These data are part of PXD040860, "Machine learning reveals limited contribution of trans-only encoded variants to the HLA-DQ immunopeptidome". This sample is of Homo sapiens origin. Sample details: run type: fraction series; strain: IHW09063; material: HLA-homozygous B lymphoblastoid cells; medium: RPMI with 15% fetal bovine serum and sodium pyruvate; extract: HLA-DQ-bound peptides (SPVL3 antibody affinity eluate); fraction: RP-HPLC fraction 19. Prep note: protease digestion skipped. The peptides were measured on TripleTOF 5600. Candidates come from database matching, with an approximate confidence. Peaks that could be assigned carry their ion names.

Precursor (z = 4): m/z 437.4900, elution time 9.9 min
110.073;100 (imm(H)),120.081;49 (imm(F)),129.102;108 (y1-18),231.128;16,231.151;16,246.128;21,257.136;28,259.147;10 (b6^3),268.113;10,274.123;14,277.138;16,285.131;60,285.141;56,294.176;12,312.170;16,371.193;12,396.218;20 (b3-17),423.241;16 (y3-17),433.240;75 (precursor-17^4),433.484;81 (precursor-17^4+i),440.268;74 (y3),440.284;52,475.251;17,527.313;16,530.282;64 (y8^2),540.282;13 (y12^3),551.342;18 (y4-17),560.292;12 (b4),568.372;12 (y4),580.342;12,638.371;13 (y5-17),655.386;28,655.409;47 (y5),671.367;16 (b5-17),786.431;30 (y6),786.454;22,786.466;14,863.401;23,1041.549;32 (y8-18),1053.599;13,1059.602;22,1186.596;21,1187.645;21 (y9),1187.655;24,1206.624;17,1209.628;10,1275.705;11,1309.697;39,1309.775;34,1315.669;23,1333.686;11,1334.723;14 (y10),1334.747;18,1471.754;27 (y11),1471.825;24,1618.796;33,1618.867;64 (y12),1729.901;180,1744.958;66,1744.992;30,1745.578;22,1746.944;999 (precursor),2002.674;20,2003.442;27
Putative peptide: KFHFKSWMSKHRK
Reliability: 99%
Other contenders: none
Calculated mass: 1745.9300 Da; Precursor error: +0.5 ppm; Protein match: Pro-cathepsin H (CTSH, P09668); Location: 32-44; Taxon: Homo sapiens; Order taken from the database: H11-K13